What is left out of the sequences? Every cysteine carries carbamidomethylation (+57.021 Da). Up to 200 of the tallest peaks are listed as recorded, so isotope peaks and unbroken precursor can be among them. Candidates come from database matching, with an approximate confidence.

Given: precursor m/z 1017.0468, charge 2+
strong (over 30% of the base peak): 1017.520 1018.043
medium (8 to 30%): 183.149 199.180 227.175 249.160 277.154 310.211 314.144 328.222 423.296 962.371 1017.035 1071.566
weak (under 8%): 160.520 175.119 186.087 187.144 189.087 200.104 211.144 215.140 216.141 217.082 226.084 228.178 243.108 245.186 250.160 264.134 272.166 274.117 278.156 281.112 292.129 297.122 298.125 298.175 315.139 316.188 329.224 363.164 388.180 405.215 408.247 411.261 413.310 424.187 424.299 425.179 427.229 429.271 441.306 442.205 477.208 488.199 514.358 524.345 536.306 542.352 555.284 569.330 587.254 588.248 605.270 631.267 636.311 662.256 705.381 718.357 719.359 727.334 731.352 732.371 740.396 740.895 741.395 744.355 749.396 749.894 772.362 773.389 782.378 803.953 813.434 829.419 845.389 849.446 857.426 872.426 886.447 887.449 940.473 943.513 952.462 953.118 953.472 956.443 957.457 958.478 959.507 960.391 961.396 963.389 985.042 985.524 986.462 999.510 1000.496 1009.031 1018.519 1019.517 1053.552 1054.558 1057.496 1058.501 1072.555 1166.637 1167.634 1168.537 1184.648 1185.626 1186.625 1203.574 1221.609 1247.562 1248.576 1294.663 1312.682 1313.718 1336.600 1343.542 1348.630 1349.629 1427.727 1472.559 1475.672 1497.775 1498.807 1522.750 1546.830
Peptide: IITITGTQDQIQNAQYLL, 0.99
Mods: none
Molecular formula: C90H149N23O30
Error: -2.5 ppm
Backbone bonds with an ion: 10 of 17
Annotation: a2+ (199.180), b2+ (227.175), b2+ iso1 (228.178), y2+ (245.186), int TIT-H2O (298.175), b3-H2O+ (310.211), int QNA (314.144), int TIT (316.188), b3+ (328.222), b3+ iso1 (329.224), int AQY (363.164), int TGTQ (388.180), int QYL (405.215), y3+ (408.247), a4+ (413.310), b4-H2O+ (423.296), b4-H2O+ iso1 (424.299), int IQNA (427.229), int ITIT (429.271), b4+ (441.306), int QNAQ (442.205), int NAQY (477.208), a5+ (514.358), b5-H2O+ (524.345), y4+ (536.306), b5+ (542.352), y7+ (849.446), b9+ (943.513), b10-H2O+ (1053.552), b10-H2O+ iso1 (1054.558), b10+ (1071.566), b11-H2O+ (1166.637), b11-H2O+ iso1 (1167.634), b11+ (1184.648), b14+ (1497.775)

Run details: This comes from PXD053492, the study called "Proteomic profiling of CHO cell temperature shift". Sample from Cricetulus griseus. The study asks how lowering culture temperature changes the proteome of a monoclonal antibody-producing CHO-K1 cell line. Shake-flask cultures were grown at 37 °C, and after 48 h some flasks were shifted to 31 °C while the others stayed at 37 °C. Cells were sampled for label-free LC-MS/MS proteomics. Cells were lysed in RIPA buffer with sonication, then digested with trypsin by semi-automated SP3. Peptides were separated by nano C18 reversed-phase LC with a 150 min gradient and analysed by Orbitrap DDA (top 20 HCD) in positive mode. Conditions of this sample: strain: CHO-K1 (monoclonal antibody producing); material: cells; medium: SFM-II; treatment: 37 °C (no shift). Digested with trypsin. The measurements used Orbitrap Eclipse as the mass spectrometer and HCD for fragmentation.